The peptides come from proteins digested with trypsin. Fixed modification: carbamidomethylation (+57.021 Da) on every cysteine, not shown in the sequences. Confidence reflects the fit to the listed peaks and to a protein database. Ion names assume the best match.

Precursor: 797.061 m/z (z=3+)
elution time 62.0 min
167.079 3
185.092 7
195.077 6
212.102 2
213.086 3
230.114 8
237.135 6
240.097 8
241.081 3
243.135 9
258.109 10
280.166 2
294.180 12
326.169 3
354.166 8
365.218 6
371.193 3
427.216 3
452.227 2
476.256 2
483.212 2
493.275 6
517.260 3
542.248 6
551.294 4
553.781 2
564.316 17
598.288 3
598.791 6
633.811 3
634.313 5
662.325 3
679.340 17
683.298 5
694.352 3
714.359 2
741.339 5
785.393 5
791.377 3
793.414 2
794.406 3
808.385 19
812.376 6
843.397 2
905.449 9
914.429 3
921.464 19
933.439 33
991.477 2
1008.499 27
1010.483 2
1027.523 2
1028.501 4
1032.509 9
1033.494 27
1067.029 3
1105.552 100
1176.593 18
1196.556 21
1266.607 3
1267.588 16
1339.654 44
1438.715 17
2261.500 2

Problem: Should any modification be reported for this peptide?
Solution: Nope.

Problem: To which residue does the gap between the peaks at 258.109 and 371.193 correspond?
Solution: The observed gap, 113.084, agrees with the residue mass of leucine or isoleucine (L/I), 113.084.

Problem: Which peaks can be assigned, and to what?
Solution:
  294.180 y2
  365.218 y3
  493.275 y4
  564.316 y5
  679.340 y6
  808.385 y7
  921.464 y8
  1008.499 y9
  1105.552 y10
  1176.593 y11
  1339.654 y12
  1438.715 y13
  258.109 b2
  371.193 b3
  476.256 y4-NH3
  662.325 y6-NH3
  452.227 y8-H2O++
  991.477 y9-NH3
  240.097 b2-H2O
  241.081 b2-NH3
  354.166 b3-NH3
  483.212 b4-NH3
  683.298 b6-H2O
  933.439 b8-H2O
  1032.509 b9-H2O
  1033.494 b9-NH3
  517.260 b9-NH3++
  1196.556 b10-NH3
  598.288 b10-H2O++
  598.791 b10-NH3++
  1266.607 b11-H2O
  1267.588 b11-NH3
  633.811 b11-H2O++
  230.114 a2
  791.377 prec-NH3+++
  185.092 int(PS)
  237.135 int(HV)
  243.135 int(EL)
  427.216 int(PSLE)
  542.248 int(PSLED)

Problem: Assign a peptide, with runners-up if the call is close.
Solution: QELESNLHVYAPSLEDAQAFK (secure, 99%)

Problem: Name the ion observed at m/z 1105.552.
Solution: The annotation at m/z 1105.552 is y10, which stands for the last 10 residues (PSLEDAQAFK), charge 1+.

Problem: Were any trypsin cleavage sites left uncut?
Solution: No site was missed.

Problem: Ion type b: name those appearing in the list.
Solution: b2 and b3.